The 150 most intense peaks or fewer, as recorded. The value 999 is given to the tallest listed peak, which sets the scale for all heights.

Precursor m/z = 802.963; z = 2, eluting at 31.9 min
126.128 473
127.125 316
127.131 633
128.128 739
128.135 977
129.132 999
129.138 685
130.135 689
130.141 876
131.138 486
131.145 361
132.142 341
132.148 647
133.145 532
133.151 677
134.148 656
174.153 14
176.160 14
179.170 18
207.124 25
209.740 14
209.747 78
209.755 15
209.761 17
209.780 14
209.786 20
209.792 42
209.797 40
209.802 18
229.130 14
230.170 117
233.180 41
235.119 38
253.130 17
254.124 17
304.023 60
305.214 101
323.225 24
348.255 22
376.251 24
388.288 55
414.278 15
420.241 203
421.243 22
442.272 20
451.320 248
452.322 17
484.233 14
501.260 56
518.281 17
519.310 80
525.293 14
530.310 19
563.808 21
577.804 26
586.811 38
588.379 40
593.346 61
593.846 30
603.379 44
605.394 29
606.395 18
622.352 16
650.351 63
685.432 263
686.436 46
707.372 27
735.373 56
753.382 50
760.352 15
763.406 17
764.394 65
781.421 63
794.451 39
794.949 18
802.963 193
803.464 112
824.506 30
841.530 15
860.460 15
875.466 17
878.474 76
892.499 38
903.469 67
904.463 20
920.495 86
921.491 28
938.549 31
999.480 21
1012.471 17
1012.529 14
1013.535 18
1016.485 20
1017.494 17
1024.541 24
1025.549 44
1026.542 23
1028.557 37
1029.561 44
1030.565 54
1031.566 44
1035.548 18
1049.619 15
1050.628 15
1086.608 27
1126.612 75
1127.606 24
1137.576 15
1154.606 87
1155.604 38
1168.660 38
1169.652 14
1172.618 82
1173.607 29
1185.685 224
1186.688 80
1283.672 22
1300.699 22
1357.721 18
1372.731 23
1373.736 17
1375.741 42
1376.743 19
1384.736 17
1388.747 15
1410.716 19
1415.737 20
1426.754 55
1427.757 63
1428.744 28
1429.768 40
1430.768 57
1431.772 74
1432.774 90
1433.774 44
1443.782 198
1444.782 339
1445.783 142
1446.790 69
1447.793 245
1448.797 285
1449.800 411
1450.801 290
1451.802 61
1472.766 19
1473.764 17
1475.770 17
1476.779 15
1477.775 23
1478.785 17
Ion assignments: tag reporter at 126.128, tag reporter at 127.125, tag reporter at 127.131, tag reporter at 128.128, tag reporter at 128.135, tag reporter at 129.132, tag reporter at 129.138, tag reporter at 130.135, tag reporter at 130.141, tag reporter at 131.138, tag reporter at 131.145, tag reporter at 132.142, tag reporter at 132.148, tag reporter at 133.145, tag reporter at 133.151, tag reporter at 134.148, whole tag at 305.214, b1+ at 420.241, b1+ isotope at 421.243, y1+ at 451.320, y1+ isotope at 452.322, internal VMNR at 501.260, b2+ at 519.310, b7++ at 577.804, y2+ at 588.379, y7++ at 593.346, y7++ isotope at 593.846, a3+ at 622.352, b3+ at 650.351, y3+ at 685.432, y3+ isotope at 686.436, b4+ at 764.394, precursor-NH3++ at 794.451, precursor-NH3++ isotope at 794.949, precursor++ at 802.963, precursor++ isotope at 803.464, y4-NH3+ at 824.506, y4+ at 841.530, a5+ at 892.499, b5-NH3+ at 903.469, b5+ at 920.495, b5+ isotope at 921.491, y5-NH3+ at 938.549, y6+ at 1086.608, a7+ at 1126.612, a7+ isotope at 1127.606, b7-NH3+ at 1137.576, b7+ at 1154.606, b7+ isotope at 1155.604, y7-NH3+ at 1168.660, y7+ at 1185.685, y7+ isotope at 1186.688
Ranked matches:
1. [+304.2071]-DVMNRPHK[+304.2071] [secure, 99%]
Formula: C57[13C]14H119N17[15N]4O18S; Matched intensity: 73%; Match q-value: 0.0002; Source protein: Bile acid-CoA:amino acid N-acyltransferase (Baat, Q63276); Position in protein: 95-102; Protein's organism: Rattus norvegicus; Neutral mass: 1603.911 Da; Residues the ladder does not order: none

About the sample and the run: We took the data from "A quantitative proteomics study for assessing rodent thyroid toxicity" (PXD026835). The sample was sourced from Rattus norvegicus. Digestion: trypsin. Instrument = Q Exactive HF; fragmentation = HCD.